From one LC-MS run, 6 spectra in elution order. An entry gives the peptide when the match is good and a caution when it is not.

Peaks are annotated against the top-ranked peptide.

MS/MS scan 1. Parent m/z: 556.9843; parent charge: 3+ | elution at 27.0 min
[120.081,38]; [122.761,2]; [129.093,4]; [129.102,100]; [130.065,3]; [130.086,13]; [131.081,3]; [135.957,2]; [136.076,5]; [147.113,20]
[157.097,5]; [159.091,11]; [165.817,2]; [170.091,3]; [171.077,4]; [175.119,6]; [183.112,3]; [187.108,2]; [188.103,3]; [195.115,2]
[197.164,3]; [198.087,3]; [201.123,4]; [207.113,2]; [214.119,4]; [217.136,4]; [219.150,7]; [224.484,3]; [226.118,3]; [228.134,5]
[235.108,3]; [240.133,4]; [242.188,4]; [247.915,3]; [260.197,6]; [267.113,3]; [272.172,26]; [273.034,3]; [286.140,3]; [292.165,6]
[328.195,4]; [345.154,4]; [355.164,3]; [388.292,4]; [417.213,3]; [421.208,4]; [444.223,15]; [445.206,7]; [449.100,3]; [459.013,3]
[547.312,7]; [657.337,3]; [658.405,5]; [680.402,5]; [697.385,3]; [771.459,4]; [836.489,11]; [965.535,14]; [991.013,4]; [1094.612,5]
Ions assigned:
  120.081 immonium F
  129.102 y1-H2O
  130.086 y1-NH3
  136.076 immonium Y
  147.113 y1
  188.103 a2
  198.087 b2-H2O
  242.188 y2-H2O
  260.197 y2
  286.140 EGV internal
  345.154 b3-H2O
  388.292 y3
  421.208 EYK internal
  444.223 b4-H2O
  445.206 b4-NH3
  547.312 y9++
  680.402 y5
  836.489 y7
  965.535 y8
Peptide matches:
1. QSFVLKEGVEYKIK at M+1	0.99
Bond coverage: 7 of 13 | Measured neutral mass: 1667.931 Da (M+1 peak)

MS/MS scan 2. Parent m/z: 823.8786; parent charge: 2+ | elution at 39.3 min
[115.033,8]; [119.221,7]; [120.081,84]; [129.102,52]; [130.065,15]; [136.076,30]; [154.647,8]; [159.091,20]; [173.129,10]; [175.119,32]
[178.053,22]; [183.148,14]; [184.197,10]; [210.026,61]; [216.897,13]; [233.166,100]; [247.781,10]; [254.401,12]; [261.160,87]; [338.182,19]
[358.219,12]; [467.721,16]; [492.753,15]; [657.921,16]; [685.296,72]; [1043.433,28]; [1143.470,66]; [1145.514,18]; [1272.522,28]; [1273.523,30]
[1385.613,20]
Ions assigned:
  120.081 immonium F
  136.076 immonium Y
  175.119 y1
  233.166 a2
  261.160 b2
  338.182 y2
  685.296 y5
  1143.470 y9
  1272.522 y10
  1273.523 y10 13C
  1385.613 y11
Peptide matches:
1. FLLETNQDSMEYR at M+1	0.99
Bond coverage: 6 of 12 | Measured neutral mass: 1645.743 Da (M+1 peak)

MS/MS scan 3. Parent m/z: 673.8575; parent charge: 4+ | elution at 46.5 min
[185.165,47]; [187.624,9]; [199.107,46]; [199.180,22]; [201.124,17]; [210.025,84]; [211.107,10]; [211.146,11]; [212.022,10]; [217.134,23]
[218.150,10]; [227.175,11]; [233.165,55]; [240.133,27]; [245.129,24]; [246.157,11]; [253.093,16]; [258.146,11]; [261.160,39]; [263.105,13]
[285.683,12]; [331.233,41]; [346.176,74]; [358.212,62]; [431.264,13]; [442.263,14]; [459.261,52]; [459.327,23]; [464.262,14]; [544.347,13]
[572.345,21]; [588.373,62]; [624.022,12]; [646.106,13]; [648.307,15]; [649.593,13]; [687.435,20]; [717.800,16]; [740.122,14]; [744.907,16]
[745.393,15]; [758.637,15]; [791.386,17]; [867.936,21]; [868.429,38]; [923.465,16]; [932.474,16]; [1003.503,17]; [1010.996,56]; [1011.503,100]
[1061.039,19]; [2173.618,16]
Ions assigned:
  199.107 b2
  201.124 y2-NH3
  218.150 y2
  240.133 VGT-H2O internal
  258.146 VGT internal
  285.683 y5-H2O++
  331.233 y3
  346.176 b3
  358.212 PFL internal
  431.264 a4
  442.263 EKLA internal
  459.261 b4
  459.327 y4
  544.347 a5
  572.345 b5
  588.373 y5
  687.435 y6
  744.907 y13++
  867.936 y15++
  923.465 y16-NH3++
  1010.996 y18++
  1011.503 y18++ 13C
Peptide matches:
1. TPFLLVGTQMDLRDDSNTVEKLAK at M+1	0.95
Bond coverage: 12 of 23 | Protein: Cell division control protein 42 homolog (LOC106588426, A0A1S3PYV5) | Location: 123-146 | Protein's organism: Salmo salar | Measured neutral mass: 2691.401 Da (M+1 peak)

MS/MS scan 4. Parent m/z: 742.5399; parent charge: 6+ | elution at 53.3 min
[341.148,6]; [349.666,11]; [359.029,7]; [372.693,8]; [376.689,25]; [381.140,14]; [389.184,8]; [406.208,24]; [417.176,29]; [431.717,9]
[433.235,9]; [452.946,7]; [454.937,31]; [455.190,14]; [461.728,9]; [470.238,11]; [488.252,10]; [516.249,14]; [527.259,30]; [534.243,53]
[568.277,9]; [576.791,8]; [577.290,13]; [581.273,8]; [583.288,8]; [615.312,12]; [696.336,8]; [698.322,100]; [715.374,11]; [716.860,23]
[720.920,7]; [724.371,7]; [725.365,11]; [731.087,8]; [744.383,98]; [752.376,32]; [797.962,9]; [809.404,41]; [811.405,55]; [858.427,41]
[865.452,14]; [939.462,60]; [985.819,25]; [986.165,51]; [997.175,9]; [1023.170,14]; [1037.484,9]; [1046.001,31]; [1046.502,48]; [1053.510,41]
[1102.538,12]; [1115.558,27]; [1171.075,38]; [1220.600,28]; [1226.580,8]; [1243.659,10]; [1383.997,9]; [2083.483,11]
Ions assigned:
  341.148 b6-NH3++
  349.666 b6++
  372.693 y6++
  389.184 MKE internal
  406.208 b7++
  417.176 PGDF internal
  455.190 PQND internal
  461.728 b8-NH3++
  470.238 b8++
  516.249 PGDFV internal
  527.259 b9++
  534.243 y4
  568.277 b10-NH3++
  576.791 b10++
  577.290 b10++ 13C
  583.288 b5
  615.312 PGDFVV internal
  696.336 PQNDLQ internal
  698.322 b6
  744.383 y6
  809.404 y13++
  811.405 b7
  858.427 y7
  939.462 b8
  985.819 y25+++
  1037.484 y17-NH3++
  1046.001 y17++
  1046.502 y17++ 13C
  1053.510 b9
  1102.538 y18++
  1115.558 y9
  1171.075 y19++
  1220.600 y20++
  1243.659 y10
Peptide matches:
1. SRPQNDLQNVTLQPGDFVVHIINMDWGMKEKNPINNMR at M+1	0.90
Bond coverage: 17 of 37 | Protein: Deoxynucleoside triphosphate triphosphohydrolase SAMHD1 (LOC106591291, A0ABM3EGV4) | Location: 482-519 | Protein's organism: Salmo salar | Measured neutral mass: 4449.196 Da (M+1 peak)

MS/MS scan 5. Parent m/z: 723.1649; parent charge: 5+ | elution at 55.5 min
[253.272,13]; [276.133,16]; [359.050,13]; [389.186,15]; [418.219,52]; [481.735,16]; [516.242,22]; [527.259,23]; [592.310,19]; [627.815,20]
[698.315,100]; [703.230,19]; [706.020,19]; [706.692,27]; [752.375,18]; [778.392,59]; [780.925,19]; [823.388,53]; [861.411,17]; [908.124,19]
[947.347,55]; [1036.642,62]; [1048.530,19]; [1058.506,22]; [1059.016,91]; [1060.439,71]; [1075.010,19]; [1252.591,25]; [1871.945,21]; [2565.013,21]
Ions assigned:
  389.186 MKE internal
  516.242 PGDFV internal
  527.259 b9++
  592.310 y5
  698.315 b6
  706.020 y18+++
  778.392 y6
  1058.506 y18++
  1059.016 y18++ 13C
Peptide matches:
1. SRPQNDLQNVTLQPGDFVVHIINMDWGMKEK at M+2	0.50
2. SRPQNDLQNVTLQPGDFVVHIIN(+0.98)MDWGMKEK at M+1	0.10
3. none of these	0.40
A deamidated peptide is hard to tell from a heavier isotope of the unmodified one.
Measured neutral mass: 3610.788 Da (M+2 peak)

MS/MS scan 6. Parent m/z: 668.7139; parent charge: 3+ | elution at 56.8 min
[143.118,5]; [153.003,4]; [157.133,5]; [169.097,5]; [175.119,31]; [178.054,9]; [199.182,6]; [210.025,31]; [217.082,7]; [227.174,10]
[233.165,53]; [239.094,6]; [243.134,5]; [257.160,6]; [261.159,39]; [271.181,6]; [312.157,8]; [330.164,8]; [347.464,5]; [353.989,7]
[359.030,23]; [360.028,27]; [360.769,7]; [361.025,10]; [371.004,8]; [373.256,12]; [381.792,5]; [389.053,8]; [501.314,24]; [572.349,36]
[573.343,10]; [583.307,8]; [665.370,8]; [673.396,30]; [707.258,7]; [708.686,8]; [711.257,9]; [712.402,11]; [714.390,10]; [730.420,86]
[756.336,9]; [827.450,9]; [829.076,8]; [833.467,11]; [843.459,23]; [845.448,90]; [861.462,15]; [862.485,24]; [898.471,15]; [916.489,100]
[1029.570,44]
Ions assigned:
  175.119 y1
  199.182 LL-CO internal
  217.082 SE internal
  227.174 LL internal
  233.165 a2
  243.134 EL internal
  257.160 y2-NH3
  261.159 b2
  312.157 SEL-H2O internal
  330.164 SEL internal
  373.256 y3
  501.314 y4
  572.349 y5
  673.396 y6
  712.402 y7-H2O
  730.420 y7
  843.459 b8-H2O
  845.448 y8
  898.471 y9-H2O
  916.489 y9
  1029.570 y10
Peptide matches:
1. LFLGTSELLLADGTAQVVR at M+1	0.99
Bond coverage: 10 of 18 | Protein: Mucin-5AC (LOC106587462, A0ABM3E1Z7) | Location: 950-968 | Protein's organism: Salmo salar | Measured neutral mass: 2003.120 Da (M+1 peak)

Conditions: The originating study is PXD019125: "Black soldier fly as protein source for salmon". Sample from Salmo salar. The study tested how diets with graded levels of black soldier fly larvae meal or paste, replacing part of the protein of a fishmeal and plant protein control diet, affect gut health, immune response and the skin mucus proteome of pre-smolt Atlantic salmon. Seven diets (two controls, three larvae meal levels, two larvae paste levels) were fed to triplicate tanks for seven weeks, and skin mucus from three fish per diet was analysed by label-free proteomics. Recorded for this sample: material: skin mucus; time: 7 weeks of feeding. The digestion used trypsin. MS/MS on Q Exactive, fragmentation by HCD.